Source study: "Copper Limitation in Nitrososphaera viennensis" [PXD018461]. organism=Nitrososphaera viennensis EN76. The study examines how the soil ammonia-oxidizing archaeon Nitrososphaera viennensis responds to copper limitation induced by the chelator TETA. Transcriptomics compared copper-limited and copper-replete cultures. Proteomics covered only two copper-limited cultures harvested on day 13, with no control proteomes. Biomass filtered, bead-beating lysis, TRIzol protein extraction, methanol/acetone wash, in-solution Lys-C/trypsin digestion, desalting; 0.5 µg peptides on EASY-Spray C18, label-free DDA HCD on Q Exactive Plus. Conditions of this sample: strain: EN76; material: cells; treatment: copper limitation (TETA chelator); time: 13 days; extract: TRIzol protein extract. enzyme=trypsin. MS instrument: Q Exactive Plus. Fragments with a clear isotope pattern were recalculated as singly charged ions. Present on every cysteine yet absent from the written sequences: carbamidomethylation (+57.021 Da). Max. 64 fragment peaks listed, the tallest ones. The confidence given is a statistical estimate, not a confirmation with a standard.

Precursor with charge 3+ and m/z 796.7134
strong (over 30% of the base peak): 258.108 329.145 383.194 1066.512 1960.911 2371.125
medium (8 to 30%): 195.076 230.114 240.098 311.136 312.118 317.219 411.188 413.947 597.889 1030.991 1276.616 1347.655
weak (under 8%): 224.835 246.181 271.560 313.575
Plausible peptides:
  QEAVAQYNHALEEGRMEDAVK (0.90)
Formula: C100H158N30O36S
Calculated mass: 2387.1176 Da
Explained intensity: 66%
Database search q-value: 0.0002
Species: Nitrososphaera viennensis
Neutral mass: 2387.118 Da
Fragment ions:
- a2, 230.114
- b2-H2O, 240.098
- y2, 246.181
- b2, 258.108
- b3-H2O, 311.136
- b3-NH3, 312.118
- y3, 317.219
- b3, 329.145
- b4-NH3, 411.188
- y11, 1276.616
- y12, 1347.655
- y17, 1960.911